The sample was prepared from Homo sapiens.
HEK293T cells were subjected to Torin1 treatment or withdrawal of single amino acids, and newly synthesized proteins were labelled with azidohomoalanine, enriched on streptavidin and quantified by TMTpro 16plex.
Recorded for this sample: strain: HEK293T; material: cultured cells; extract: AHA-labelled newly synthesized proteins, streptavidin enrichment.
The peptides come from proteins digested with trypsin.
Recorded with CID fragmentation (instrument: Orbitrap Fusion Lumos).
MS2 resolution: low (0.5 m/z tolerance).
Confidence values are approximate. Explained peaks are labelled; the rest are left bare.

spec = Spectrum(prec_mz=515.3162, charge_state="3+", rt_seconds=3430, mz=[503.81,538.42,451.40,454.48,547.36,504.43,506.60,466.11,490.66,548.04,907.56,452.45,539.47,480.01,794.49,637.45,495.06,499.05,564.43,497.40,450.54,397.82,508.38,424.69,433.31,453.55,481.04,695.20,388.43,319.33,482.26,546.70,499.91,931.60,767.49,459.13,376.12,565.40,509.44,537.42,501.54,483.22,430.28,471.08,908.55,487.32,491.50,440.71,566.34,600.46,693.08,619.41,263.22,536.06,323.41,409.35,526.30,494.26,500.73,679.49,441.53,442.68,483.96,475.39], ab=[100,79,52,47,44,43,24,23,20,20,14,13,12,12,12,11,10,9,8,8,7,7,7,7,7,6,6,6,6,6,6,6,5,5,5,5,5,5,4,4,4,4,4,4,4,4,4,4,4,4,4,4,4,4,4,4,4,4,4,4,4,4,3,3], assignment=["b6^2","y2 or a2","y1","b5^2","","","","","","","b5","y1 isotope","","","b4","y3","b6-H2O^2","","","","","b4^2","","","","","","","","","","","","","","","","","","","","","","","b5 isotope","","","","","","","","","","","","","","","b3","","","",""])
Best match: (tmtpro)-FNIDLVSK(tmtpro), 0.99
Modifications: a TMTpro tag on the N-terminus and a TMTpro tag on K8
Elemental formula: C59[13C]14H120N12[15N]4O19
Monoisotopic mass: 1542.9267 Da
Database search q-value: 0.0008